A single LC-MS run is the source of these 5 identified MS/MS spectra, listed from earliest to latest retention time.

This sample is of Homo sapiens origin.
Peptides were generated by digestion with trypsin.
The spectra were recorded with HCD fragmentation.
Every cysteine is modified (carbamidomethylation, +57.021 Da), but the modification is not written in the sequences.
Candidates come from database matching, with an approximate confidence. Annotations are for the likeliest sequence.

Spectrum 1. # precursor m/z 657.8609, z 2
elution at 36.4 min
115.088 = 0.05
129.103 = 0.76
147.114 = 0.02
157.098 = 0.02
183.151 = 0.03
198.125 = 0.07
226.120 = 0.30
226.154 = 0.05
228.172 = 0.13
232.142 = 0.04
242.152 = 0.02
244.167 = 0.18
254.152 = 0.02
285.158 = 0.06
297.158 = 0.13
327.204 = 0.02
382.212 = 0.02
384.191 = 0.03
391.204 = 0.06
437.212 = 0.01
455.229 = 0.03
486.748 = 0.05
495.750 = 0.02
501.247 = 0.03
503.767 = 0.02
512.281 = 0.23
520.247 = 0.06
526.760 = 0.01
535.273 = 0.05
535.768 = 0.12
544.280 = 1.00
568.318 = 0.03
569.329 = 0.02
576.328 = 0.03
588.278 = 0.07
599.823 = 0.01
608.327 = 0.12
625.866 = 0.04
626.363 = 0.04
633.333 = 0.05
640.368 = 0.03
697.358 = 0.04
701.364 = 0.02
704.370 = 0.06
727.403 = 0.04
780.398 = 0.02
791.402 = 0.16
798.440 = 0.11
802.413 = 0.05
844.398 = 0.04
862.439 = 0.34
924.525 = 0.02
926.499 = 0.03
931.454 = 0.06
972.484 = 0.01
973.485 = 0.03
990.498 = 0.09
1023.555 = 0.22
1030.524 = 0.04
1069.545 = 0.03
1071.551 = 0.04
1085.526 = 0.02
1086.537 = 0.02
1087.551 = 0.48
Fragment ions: {"129.103": "y1-H2O", "147.114": "y1", "198.125": "internal PQ-CO", "226.120": "internal PQ", "228.172": "b2", "244.167": "y2", "297.158": "internal PQA", "327.204": "y3-CH4SO", "384.191": "internal PQAS", "391.204": "y3", "455.229": "internal PQASA", "486.748": "y9-H2O++", "495.750": "y9++", "512.281": "y10-CH4SO++", "520.247": "y4", "535.273": "y10-H2O++", "535.768": "y10-NH3++", "544.280": "y10++", "569.329": "y5-CH4SO", "576.328": "y11-CH4SO++", "608.327": "y11++", "625.866": "parent-CH4SO++", "626.363": "parent-CH4SO++ iso1", "633.333": "y5", "640.368": "y6-CH4SO", "704.370": "y6", "727.403": "y7-CH4SO", "791.402": "y7", "798.440": "y8-CH4SO", "862.439": "y8", "924.525": "b9", "926.499": "y9-CH4SO", "972.484": "y9-H2O", "990.498": "y9", "1023.555": "y10-CH4SO", "1069.545": "y10-H2O", "1071.551": "b10", "1087.551": "y10"}
Matches:
- VKPQASALEM[+15.9949]PK 0.99
Modifications: oxidation on M10
Mass error: +4.5 ppm
Matched intensity: 86%

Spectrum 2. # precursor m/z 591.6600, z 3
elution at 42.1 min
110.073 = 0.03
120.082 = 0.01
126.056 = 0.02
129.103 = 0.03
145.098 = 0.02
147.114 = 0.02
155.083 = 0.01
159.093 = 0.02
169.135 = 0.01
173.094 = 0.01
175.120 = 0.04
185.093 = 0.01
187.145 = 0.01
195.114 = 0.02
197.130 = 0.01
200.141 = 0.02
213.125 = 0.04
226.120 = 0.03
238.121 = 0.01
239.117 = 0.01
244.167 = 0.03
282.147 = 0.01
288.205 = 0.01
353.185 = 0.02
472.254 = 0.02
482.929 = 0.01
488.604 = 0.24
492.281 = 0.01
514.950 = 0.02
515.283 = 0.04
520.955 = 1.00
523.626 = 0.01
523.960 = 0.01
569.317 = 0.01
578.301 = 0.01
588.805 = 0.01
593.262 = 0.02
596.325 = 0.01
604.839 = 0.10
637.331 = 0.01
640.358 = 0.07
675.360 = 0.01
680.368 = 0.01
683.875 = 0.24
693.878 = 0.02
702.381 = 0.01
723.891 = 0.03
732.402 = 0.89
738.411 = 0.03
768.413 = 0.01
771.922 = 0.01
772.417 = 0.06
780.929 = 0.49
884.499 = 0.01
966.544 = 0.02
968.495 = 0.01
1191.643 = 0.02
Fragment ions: {"110.073": "imm(H)", "120.082": "imm(F)", "169.135": "internal VP-CO", "175.120": "y1", "185.093": "internal PS", "195.114": "b2-H2O", "197.130": "internal VP", "213.125": "b2", "226.120": "internal PQ", "282.147": "internal PPS", "288.205": "y2", "353.185": "internal PPSA", "488.604": "y13+++", "492.281": "y8++", "520.955": "y14+++", "578.301": "internal PPSAPQ", "596.325": "y10-NH3++", "604.839": "y10++", "640.358": "y11++", "675.360": "y12-NH3++", "683.875": "y12++", "723.891": "y13-NH3++", "732.402": "y13++", "771.922": "y14-H2O++", "772.417": "y14-NH3++", "780.929": "y14++", "1191.643": "y10-NH3"}
Matches:
- [+42.0106]-AVPPSAPQPRASFHLR 0.99
Modifications: acetylation on the N-terminus
Mass error: +5.6 ppm
Matched intensity: 87%

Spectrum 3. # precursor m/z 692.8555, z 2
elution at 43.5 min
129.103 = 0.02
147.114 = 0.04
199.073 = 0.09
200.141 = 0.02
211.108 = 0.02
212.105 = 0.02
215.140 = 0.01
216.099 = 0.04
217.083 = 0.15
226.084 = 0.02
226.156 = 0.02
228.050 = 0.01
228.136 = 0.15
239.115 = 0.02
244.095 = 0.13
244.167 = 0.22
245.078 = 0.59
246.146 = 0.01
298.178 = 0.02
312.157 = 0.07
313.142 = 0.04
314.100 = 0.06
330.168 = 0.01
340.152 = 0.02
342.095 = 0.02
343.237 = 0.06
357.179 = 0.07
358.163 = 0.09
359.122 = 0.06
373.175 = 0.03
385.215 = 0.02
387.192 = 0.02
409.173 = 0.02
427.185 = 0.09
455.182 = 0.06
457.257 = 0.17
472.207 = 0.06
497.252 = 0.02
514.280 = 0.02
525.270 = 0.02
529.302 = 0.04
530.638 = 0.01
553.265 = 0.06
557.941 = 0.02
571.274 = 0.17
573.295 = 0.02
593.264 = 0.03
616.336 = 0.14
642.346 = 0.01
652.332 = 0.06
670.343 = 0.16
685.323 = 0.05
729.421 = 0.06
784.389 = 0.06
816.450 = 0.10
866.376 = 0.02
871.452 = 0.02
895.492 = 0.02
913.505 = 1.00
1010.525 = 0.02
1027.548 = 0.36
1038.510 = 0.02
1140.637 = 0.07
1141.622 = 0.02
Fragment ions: {"129.103": "y1-H2O", "147.114": "y1", "200.141": "internal IN-CO", "212.105": "internal NP", "217.083": "a2", "226.156": "y2-H2O", "228.050": "b2-NH3", "228.136": "internal IN", "244.167": "y2", "245.078": "b2", "298.178": "internal PSL", "312.157": "internal DVP", "330.168": "a3", "340.152": "b3-H2O", "343.237": "y3", "357.179": "internal EIN", "358.163": "b3", "373.175": "internal SADV", "387.192": "internal LSAD", "455.182": "b4-NH3", "457.257": "y9++", "472.207": "b4", "514.280": "y10++", "529.302": "y5", "571.274": "internal PSLSAD", "616.336": "y6", "729.421": "y7", "816.450": "y8", "895.492": "y9-H2O", "913.505": "y9", "1010.525": "y10-NH3", "1027.548": "y10", "1140.637": "y11"}
Matches:
- N[+0.9840]EINPSLSADVPK 0.99
Modifications: deamidation on N1
Mass error: +6.0 ppm
Matched intensity: 76%

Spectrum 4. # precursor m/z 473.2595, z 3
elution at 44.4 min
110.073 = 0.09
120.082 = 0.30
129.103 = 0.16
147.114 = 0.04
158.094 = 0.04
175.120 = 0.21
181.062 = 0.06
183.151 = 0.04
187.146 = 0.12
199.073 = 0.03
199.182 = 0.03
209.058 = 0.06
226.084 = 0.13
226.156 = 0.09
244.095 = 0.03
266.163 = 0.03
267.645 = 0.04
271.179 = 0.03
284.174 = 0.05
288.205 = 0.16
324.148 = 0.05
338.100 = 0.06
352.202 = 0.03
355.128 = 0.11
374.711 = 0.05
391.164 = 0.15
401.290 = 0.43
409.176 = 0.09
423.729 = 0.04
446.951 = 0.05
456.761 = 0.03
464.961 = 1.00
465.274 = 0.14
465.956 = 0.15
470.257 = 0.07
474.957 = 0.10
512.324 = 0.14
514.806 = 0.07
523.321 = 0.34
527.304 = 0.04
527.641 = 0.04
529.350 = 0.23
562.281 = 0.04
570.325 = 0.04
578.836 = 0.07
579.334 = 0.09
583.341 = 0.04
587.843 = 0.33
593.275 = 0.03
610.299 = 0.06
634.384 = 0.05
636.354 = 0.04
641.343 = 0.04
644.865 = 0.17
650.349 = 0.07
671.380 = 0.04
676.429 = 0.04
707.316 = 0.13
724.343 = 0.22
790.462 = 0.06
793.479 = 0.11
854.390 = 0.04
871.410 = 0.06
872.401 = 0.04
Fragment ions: {"120.082": "imm(F)", "158.094": "y1-NH3", "175.120": "y1", "226.084": "b2-H2O", "244.095": "b2", "271.179": "y2-NH3", "288.205": "y2", "355.128": "b3-H2O", "401.290": "y3", "465.274": "y7-NH3++", "512.324": "y4-NH3", "514.806": "y8-NH3++", "523.321": "y8++", "529.350": "y4", "578.836": "y9-H2O++", "579.334": "y9-NH3++", "587.843": "y9++", "610.299": "b5-H2O", "636.354": "y10-NH3++", "644.865": "y10++", "724.343": "b6-H2O", "790.462": "y6", "871.410": "b7-H2O", "872.401": "b7-NH3"}
Matches:
- ENEVRNFQLLR 0.99
Modifications: none
Mass error: +6.6 ppm
Matched intensity: 50%

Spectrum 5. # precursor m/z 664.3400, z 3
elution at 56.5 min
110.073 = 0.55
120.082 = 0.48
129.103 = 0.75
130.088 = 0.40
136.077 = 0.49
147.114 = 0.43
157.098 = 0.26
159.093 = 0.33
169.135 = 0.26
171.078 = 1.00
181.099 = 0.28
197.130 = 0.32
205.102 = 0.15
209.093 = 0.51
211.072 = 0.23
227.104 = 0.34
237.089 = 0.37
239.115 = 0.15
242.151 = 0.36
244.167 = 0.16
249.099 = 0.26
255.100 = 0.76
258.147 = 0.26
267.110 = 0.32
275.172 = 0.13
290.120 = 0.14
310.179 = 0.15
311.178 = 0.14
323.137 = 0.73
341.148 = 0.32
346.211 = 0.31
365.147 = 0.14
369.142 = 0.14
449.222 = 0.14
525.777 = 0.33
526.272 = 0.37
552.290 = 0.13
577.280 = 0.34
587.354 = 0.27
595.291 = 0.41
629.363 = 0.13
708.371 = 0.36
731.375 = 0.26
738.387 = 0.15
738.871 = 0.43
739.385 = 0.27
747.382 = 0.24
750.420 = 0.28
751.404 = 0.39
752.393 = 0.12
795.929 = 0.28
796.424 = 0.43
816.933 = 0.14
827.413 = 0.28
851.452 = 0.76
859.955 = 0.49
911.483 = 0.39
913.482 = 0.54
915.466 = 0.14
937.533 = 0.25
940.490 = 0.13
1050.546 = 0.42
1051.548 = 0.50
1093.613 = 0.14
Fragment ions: {"110.073": "imm(H)", "129.103": "y1-H2O", "130.088": "y1-NH3", "136.077": "imm(Y)", "147.114": "y1", "159.093": "imm(W)", "255.100": "b2-H2O", "258.147": "y2-NH3", "275.172": "y2", "346.211": "y3", "525.777": "y8++", "577.280": "internal LHYY", "587.354": "y5", "739.385": "y11++", "750.420": "y6", "795.929": "y12++", "796.424": "y12++ iso1", "851.452": "y13-NH3++", "859.955": "y13++", "913.482": "y7", "1050.546": "y8", "1051.548": "y8 iso1"}
Matches:
- [+42.0106]-ETQLQWLHYYLQAQK 0.99
Modifications: acetylation on the N-terminus
Mass error: +1.7 ppm
Matched intensity: 44%